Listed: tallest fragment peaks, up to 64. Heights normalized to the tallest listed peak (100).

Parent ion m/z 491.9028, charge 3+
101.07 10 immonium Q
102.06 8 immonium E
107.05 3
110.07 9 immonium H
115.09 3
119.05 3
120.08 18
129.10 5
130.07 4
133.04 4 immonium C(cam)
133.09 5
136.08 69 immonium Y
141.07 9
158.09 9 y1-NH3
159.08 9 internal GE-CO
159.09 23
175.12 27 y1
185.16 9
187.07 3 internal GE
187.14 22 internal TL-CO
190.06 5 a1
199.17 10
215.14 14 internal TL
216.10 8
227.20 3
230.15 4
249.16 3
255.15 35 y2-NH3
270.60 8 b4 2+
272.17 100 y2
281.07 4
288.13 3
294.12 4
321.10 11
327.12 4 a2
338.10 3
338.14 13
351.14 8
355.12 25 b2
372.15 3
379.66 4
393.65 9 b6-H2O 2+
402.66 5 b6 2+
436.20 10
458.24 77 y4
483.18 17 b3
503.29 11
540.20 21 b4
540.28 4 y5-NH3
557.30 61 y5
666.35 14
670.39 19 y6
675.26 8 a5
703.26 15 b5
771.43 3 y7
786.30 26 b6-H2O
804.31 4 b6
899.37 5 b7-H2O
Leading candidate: [+57.0215]-C[+57.0215]HQGYTLVGEPR
Confidence in the match: about even
Could also be: C[+57.0215]H[+57.0215]QGYTLVGEPR - less likely
The peaks do not settle the modification site.
Observed mass: 1472.687 Da

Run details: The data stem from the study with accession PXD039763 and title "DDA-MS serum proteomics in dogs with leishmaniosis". This sample is of Canis lupus familiaris origin. Recorded for this sample: material: serum; extract: SCX elution 100 mM NH4HCO3. The protease used was trypsin. The instrument used was Q Exactive.